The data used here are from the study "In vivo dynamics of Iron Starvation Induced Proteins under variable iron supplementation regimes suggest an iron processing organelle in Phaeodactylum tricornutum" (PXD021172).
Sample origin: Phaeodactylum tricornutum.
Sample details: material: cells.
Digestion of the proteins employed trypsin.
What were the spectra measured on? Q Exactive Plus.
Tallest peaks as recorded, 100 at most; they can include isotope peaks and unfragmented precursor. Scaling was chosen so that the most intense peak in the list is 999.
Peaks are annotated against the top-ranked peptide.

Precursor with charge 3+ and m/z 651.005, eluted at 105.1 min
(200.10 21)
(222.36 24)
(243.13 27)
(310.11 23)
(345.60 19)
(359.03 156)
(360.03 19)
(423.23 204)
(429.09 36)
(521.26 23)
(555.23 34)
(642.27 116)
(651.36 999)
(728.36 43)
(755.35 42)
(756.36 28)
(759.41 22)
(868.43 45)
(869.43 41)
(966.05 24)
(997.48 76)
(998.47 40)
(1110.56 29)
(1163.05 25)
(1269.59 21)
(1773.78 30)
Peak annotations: 555.23: y6, 642.27: y7 +S, 755.35: y8 +I, 868.43: y9 +I, 997.48: y10 +E, 1110.56: y11 +L, 200.10: b2 +QA, 728.36: b7, 756.36: y8 13C, 869.43: y9 13C
Plausible peptides:
#1 QAAVTQELLEIISGASALD with a sodium ion in place of a proton (+21.982 Da) (unlocalised) (0.40)
#2 something unlisted (0.60)
Neutral mass: 1949.993 Da